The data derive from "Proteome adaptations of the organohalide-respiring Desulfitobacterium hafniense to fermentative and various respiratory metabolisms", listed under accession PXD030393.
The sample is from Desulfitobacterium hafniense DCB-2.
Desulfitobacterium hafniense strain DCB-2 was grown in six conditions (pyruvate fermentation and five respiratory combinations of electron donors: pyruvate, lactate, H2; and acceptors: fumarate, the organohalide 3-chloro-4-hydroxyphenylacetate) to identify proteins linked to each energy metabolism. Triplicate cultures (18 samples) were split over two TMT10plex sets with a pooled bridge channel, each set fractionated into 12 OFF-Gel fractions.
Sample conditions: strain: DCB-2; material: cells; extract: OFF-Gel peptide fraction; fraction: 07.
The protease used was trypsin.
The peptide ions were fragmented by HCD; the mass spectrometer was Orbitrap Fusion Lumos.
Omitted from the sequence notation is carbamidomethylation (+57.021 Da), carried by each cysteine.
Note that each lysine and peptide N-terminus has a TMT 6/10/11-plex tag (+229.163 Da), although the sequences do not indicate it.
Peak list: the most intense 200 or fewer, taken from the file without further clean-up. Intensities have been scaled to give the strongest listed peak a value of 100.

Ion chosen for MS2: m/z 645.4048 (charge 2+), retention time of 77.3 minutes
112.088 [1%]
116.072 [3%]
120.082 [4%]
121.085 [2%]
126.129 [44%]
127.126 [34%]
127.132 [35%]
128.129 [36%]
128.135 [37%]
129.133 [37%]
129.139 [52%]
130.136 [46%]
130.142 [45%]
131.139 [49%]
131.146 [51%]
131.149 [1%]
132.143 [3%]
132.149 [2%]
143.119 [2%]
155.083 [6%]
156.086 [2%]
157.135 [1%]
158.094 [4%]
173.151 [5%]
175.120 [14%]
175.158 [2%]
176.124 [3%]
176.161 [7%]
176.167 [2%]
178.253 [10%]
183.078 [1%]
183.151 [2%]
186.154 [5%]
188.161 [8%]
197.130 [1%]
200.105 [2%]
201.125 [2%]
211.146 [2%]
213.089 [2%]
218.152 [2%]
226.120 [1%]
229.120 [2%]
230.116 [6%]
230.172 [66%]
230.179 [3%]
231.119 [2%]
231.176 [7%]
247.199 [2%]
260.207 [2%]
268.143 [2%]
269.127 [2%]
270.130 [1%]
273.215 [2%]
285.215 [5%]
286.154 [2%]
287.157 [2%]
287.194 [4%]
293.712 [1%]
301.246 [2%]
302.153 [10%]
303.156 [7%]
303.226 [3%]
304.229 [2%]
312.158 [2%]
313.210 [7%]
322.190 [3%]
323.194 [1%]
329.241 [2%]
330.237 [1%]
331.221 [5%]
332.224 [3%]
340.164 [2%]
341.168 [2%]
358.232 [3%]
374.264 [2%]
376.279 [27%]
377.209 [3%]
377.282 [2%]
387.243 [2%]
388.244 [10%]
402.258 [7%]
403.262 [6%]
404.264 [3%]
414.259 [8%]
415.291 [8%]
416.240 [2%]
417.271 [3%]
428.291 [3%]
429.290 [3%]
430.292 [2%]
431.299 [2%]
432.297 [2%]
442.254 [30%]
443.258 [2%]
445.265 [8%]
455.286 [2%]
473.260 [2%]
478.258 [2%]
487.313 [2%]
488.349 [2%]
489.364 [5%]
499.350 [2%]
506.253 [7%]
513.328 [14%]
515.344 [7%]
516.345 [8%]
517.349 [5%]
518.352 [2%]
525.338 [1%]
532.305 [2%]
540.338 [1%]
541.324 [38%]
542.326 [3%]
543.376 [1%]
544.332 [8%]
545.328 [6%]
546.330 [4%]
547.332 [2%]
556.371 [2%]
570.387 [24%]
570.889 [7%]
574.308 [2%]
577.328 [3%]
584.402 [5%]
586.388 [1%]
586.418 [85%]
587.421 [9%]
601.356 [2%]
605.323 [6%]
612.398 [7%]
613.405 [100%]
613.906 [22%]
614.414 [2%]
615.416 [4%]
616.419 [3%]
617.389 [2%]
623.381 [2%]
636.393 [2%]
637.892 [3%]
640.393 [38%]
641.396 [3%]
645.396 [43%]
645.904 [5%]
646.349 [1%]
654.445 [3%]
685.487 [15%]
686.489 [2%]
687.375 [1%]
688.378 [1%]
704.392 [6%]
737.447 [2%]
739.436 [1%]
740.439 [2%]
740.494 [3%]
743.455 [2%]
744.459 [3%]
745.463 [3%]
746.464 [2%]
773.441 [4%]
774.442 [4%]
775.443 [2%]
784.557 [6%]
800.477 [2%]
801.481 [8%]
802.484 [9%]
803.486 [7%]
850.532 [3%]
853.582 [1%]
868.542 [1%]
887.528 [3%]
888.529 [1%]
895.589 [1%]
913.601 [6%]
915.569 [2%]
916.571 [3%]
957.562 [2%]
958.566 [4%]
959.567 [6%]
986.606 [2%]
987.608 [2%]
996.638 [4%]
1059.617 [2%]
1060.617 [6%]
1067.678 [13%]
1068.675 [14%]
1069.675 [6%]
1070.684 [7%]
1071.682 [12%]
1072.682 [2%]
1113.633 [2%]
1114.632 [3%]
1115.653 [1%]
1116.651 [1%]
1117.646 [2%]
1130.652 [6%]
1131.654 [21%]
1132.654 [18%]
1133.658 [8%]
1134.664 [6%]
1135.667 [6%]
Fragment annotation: [(376.279, "y1"), (489.364, "y2"), (586.418, "y3"), (685.487, "y4"), (784.557, "y5"), (913.601, "y6"), (377.209, "b1"), (506.253, "b2"), (605.323, "b3"), (704.392, "b4"), (895.589, "y6-H2O"), (442.254, "b2-CH4SO"), (541.324, "b3-CH4SO"), (640.393, "b4-CH4SO"), (737.447, "b5-CH4SO"), (850.532, "b6-CH4SO"), (478.258, "a2"), (577.328, "a3"), (613.405, "prec-CH4SO++"), (230.172, "tag ion"), (126.129, "tag reporter"), (127.126, "tag reporter"), (127.132, "tag reporter"), (128.129, "tag reporter"), (128.135, "tag reporter"), (129.133, "tag reporter"), (129.139, "tag reporter"), (130.136, "tag reporter"), (130.142, "tag reporter"), (131.139, "tag reporter"), (131.146, "tag reporter"), (131.149, "tag reporter"), (132.143, "tag reporter M+1"), (132.149, "tag reporter M+1"), (231.176, "tag ion M+1"), (377.282, "y1 M+1"), (443.258, "b2-CH4SO M+1"), (542.326, "b3-CH4SO M+1"), (587.421, "y3 M+1"), (613.906, "prec-CH4SO++ M+1"), (641.396, "b4-CH4SO M+1"), (686.489, "y4 M+1")]
Best hit: M(+15.99)EVVPLK
Match probability: 99%
Also possible: none in contention
Chemical formula: C53[13C]8H106N10[15N]2O15S
Monoisotopic mass: 1288.7830 Da
Bonds covered: 6 of 6
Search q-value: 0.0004
Protein match: Cys-tRNA(Pro)/Cys-tRNA(Cys) deacylase (Dhaf_4879, B8G0D7)
Organism: Desulfitobacterium hafniense
Precursor neutral mass: 1288.795 Da
Residues whose order the peaks leave open: none
Probably mixed in: TAIVEGLAQR (2+, m/z 643.89): y1 175.120, b2 402.258, b3 515.344, b4 614.414, b5 743.455, b6 800.477